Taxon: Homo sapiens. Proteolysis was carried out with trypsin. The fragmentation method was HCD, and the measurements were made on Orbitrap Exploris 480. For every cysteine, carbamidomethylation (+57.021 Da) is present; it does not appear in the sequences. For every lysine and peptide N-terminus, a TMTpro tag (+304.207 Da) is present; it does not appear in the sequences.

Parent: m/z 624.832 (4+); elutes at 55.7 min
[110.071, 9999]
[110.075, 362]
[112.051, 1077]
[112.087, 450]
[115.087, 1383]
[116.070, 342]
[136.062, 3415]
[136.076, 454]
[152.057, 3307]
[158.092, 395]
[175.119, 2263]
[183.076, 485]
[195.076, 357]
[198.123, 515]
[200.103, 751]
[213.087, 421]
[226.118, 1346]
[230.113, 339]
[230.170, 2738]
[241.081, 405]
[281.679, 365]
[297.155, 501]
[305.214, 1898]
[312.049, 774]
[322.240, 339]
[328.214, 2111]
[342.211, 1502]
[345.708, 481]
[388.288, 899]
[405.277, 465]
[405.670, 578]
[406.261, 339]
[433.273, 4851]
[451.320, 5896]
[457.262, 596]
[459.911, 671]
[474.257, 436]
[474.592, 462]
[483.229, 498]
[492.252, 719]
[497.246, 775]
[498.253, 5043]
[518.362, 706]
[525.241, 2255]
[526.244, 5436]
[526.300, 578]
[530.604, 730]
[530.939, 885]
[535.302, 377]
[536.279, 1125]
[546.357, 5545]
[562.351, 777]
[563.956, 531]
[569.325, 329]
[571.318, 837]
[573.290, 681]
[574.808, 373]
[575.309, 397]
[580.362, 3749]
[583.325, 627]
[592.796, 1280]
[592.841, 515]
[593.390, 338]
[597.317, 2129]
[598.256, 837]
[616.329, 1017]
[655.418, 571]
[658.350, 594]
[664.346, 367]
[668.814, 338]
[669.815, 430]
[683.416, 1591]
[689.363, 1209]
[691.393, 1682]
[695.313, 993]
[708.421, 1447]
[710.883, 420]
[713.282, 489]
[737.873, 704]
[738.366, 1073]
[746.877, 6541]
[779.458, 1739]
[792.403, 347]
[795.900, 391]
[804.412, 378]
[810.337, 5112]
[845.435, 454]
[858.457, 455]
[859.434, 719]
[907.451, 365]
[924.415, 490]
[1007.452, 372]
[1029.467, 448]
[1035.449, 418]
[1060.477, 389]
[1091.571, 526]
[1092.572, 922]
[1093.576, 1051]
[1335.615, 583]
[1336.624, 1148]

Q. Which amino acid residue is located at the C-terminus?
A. Lysine, written K.

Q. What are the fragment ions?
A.
  451.320 y1 +K
  580.362 y2 +E
  708.421 y3 +Q
  779.458 y4 +A
  907.451 y13++
  433.273 b1 +Q
  546.357 b2 +L
  683.416 b3 +H
  342.211 b3++
  526.300 b6++ +PDR
  583.325 b7++ +N
  689.363 b9++ +PD
  459.911 b9+++
  746.877 b10++ +D
  498.253 b10+++
  530.604 b11+++ +P
  859.434 b12++ +Q
  573.290 b12+++
  562.351 y2-H2O
  281.679 y2-H2O++
  691.393 y3-NH3
  345.708 y3-H2O++
  792.403 y11-H2O++
  574.808 b7-NH3++
  737.873 b10-H2O++
  738.366 b10-NH3++
  405.277 a1
  518.362 a2
  655.418 a3
  198.123 internal PQ-CO
  200.103 internal QA
  213.087 internal PD
  226.118 internal PQ
  297.155 internal PQA
  483.229 internal PDRN
  695.313 internal PDRNPD
  110.071 immonium H
  112.087 immonium R-NH3
  305.214 tag ion
  530.939 b11+++ isotope
  575.309 b7-NH3++ isotope

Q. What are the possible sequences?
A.
  QLHPDRNPDDPQAQEK (99%)

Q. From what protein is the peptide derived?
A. DnaJ homolog subfamily B member 11 (DNAJB11, Q9UBS4), residues 51 to 66.

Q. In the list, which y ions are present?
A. y1, y2, y3, y4 and y13.

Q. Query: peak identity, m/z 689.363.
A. m/z 689.363 is assigned as b9++, that is, the first 9 residues (QLHPDRNPD), charge 2+.

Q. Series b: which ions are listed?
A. b1, b2, b3, b6, b7, b9, b10, b11 and b12.